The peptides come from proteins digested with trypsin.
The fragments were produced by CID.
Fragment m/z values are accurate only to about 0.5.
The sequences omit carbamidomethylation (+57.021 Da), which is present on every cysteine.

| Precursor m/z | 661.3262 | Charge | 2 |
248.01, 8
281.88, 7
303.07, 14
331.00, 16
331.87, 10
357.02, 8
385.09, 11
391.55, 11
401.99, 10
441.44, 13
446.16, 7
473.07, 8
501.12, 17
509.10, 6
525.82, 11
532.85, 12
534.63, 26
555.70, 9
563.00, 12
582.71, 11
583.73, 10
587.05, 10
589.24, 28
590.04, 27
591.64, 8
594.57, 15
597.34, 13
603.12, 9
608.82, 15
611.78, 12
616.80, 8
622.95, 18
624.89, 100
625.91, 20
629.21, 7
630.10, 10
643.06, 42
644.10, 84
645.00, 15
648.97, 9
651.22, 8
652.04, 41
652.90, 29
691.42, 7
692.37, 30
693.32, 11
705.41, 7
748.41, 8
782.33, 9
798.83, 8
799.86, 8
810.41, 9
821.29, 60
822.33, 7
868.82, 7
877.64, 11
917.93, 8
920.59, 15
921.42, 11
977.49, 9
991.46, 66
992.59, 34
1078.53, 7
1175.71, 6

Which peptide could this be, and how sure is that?
CGIAVEPSYPTK
How sure: 99%
Could also be: -

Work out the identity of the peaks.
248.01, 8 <y2>
281.88, 7 <none>
303.07, 14 <a3>
331.00, 16 <b3>
331.87, 10 <none>
357.02, 8 <none>
385.09, 11 <none>
391.55, 11 <none>
401.99, 10 <b4>
441.44, 13 <none>
446.16, 7 <none>
473.07, 8 <a5>
501.12, 17 <b5>
509.10, 6 <none>
525.82, 11 <none>
532.85, 12 <none>
534.63, 26 <none>
555.70, 9 <none>
563.00, 12 <none>
582.71, 11 <none>
583.73, 10 <none>
587.05, 10 <none>
589.24, 28 <none>
590.04, 27 <none>
591.64, 8 <none>
594.57, 15 <none>
597.34, 13 <none>
603.12, 9 <none>
608.82, 15 <none>
611.78, 12 <none>
616.80, 8 <none>
622.95, 18 <none>
624.89, 100 <none>
625.91, 20 <none>
629.21, 7 <none>
630.10, 10 <b6>
643.06, 42 <none>
644.10, 84 <none>
645.00, 15 <none>
648.97, 9 <none>
651.22, 8 <none>
652.04, 41 <precursor-H2O++>
652.90, 29 <none>
691.42, 7 <none>
692.37, 30 <y6>
693.32, 11 <y6 isotope>
705.41, 7 <none>
748.41, 8 <none>
782.33, 9 <none>
798.83, 8 <none>
799.86, 8 <none>
810.41, 9 <none>
821.29, 60 <y7>
822.33, 7 <y7 isotope>
868.82, 7 <none>
877.64, 11 <none>
917.93, 8 <none>
920.59, 15 <y8>
921.42, 11 <y8 isotope>
977.49, 9 <b9>
991.46, 66 <y9>
992.59, 34 <y9 isotope>
1078.53, 7 <none>
1175.71, 6 <b11>

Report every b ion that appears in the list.
b3, b4, b5, b6, b9 and b11.

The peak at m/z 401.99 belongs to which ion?
Identity of m/z 401.99: b4 - the first 4 residues (CGIA), charge 1+.

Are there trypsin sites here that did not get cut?
None.